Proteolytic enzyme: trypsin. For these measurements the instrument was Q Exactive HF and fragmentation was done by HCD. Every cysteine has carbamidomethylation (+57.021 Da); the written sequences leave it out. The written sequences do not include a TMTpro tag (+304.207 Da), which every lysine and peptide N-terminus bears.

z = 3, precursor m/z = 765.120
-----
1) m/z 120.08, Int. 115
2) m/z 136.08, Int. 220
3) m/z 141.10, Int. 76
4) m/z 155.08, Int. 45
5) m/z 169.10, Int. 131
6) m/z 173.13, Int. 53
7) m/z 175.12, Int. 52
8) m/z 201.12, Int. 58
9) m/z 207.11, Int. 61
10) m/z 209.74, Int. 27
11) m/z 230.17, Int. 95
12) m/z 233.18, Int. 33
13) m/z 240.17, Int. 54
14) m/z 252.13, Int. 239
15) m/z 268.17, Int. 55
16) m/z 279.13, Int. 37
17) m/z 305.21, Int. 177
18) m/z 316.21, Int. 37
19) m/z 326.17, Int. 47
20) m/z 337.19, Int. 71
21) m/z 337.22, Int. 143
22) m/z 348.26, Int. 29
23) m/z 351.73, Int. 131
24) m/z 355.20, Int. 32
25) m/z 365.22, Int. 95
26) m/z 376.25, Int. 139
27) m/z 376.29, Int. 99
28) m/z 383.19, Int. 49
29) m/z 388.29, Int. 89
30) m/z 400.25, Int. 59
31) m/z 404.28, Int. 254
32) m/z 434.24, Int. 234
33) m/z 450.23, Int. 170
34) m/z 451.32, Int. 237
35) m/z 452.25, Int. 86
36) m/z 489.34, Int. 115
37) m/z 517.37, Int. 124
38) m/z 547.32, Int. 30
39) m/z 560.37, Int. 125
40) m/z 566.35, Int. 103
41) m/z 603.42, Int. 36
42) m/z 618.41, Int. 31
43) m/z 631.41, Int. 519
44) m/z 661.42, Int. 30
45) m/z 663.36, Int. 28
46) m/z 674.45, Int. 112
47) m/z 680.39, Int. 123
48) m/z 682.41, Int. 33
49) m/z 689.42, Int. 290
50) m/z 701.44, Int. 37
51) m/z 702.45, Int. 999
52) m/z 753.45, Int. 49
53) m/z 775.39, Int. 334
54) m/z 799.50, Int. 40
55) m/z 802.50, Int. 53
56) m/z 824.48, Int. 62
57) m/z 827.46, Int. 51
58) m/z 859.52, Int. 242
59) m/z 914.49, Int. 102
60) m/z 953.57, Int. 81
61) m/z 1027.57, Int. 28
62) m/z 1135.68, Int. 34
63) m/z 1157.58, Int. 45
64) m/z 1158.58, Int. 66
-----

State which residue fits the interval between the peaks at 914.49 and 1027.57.
Peak-to-peak difference 113.08; matches leucine or isoleucine (L/I), residue mass 113.08.

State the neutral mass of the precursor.
Neutral mass: 2292.338 Da; formula: (m/z − 1.00728) × 3.

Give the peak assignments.
y1 +K = 451.32 | y2 +D = 566.35 | y3 +N = 680.39 | y4 +F = 827.46 | y5 +S = 914.49 | y6 +I = 1027.57 | b1 +V = 404.28 | b2 +L = 517.37 | b3 +N = 631.41 | b4 +A = 702.45 | b5 +P = 799.50 | b7 +PG = 953.57 | y3-NH3 = 663.36 | b9-H2O = 1135.68 | a1 = 376.29 | a3 = 603.42 | a4 = 674.45 | int. PPG = 252.13 | int. PGI = 268.17 | int. PGIS = 355.20 | int. PPGI = 365.22 | int. PPGIS = 452.25 | immonium F = 120.08 | cleaved tag = 305.21

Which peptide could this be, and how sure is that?
VLNAPPGISLISFNDK 0.99

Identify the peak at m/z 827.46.
The annotation at m/z 827.46 is y4, which stands for the last 4 residues (FNDK), charge 1+.